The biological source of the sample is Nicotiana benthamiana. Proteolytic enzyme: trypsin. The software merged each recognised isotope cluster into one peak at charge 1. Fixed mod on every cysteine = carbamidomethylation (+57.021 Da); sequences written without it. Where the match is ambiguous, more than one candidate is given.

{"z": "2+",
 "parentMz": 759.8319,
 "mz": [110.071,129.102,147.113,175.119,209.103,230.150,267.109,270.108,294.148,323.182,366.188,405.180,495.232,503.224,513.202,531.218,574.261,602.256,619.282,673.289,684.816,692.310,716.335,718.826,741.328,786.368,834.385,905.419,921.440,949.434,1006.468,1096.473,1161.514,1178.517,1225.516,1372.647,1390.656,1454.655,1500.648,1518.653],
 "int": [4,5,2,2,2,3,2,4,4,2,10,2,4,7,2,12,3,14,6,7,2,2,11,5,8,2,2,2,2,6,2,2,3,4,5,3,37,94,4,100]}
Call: (+26)-EGGAGDTAAAETEEGK
Confidence: speculative, 30%
Runners-up: EGGPGDTAAAETEEGK - speculative, 10%; none of these - tentative, 60%
Precursor neutral mass: 1517.649 Da
Matched peaks (top candidate): 147.113: y1, 692.310: y6, 834.385: y8, 905.419: y9, 1006.468: y10, 1178.517: y12, 270.108: b3, 129.102: y1-H2O, 1518.653: p